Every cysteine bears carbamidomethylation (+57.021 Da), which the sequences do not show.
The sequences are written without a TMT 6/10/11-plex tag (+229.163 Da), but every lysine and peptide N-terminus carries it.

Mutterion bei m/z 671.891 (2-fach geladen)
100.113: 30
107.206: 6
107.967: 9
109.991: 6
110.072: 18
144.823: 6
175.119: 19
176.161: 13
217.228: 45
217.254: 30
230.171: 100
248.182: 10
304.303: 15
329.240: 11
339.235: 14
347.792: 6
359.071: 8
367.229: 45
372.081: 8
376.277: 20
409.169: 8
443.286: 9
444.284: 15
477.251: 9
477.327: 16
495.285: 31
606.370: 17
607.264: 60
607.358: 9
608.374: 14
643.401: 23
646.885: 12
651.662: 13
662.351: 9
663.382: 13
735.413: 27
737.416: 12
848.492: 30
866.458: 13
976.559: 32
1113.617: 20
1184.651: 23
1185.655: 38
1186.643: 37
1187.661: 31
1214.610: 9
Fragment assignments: imm(H) = 110.07, cleaved tag = 230.17, a1 = 339.24, b1 = 367.23, y1 = 376.28, y2 = 477.33, b2 = 495.29, y3 = 606.37, b3 = 608.37, parent-NH3²⁺ = 663.38, y4 = 735.41, b4 = 737.42, y5 = 848.49, b5 = 866.46, y6 = 976.56
First choice: HQLEETK (0.99)
Modified residues: only the fixed ones
Molecular formula: C53[13C]8H101N13[15N]2O18
Protein match: Oxysterol-binding protein (Osbp, D4A9D8)
Position in protein: 394-400
Organism: Rattus norvegicus
Observed mass: 1341.767 Da
Order not fixed by the main ion series: none

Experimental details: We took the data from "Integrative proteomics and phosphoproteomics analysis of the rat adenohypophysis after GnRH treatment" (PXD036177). The sample was sourced from Rattus norvegicus. Conditions of this sample: material: adenohypophysis; multiplexed conditions: negative control and GnRH (gonadorelin) treated. The digest was prepared with trypsin. Spectra from Q Exactive HF, fragmentation method HCD.